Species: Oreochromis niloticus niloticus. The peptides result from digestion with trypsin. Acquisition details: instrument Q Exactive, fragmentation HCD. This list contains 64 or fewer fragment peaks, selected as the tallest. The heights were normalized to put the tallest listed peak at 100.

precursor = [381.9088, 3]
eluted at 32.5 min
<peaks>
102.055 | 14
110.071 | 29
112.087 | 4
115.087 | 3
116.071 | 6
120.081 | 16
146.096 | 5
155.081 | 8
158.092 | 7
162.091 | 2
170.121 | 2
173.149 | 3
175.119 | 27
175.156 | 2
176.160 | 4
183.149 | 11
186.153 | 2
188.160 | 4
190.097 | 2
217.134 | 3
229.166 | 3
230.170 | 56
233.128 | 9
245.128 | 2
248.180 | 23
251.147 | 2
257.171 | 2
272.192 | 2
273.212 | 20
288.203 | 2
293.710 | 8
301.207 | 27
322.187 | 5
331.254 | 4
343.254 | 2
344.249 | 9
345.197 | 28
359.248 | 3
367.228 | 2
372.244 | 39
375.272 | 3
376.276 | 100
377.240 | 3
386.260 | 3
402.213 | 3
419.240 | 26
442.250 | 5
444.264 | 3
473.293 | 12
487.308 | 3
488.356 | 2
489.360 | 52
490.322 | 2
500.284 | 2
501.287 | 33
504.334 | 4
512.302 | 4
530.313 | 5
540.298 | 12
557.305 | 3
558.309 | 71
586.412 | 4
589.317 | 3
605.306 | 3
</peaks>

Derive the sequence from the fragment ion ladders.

Precursor m/z = 381.9088, charge = 3+, neutral mass = 1142.705 Da.

y ions in order from the C-terminus, measured from water plus a proton (19.018):
y1 376.276: +357.258 = K(+229.16)
y2 489.360: +113.084 = L/I
y3 586.412: +97.052 = P
Interval from the last y ion to the full peptide (MH+): 557.30 = an open gap

b ladder (N-terminus first), start = proton (1.007):
b1 301.207: +300.200 = A with the terminal +229.16
b2 372.244: +71.037 = A
b3 501.287: +129.043 = E
b4 558.309: +57.022 = G
Going from the last b ion to the whole peptide (MH+ minus water): 567.39 = an open gap

We match the spectrum to (tmt)-AAEGPLK(tmt), calculated mass 1142.707 Da. Telling L from I takes more than these masses.

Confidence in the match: 0.99
Annotation:
102.055  E immonium
155.081  int GP
230.170  tag ion
273.212  a1
293.710  y3(2+)
301.207  b1
344.249  a2
359.248  y1-NH3
372.244  b2
376.276  y1
473.293  a3
489.360  y2
501.287  b3
530.313  a4
540.298  b4-H2O
558.309  b4
586.412  y3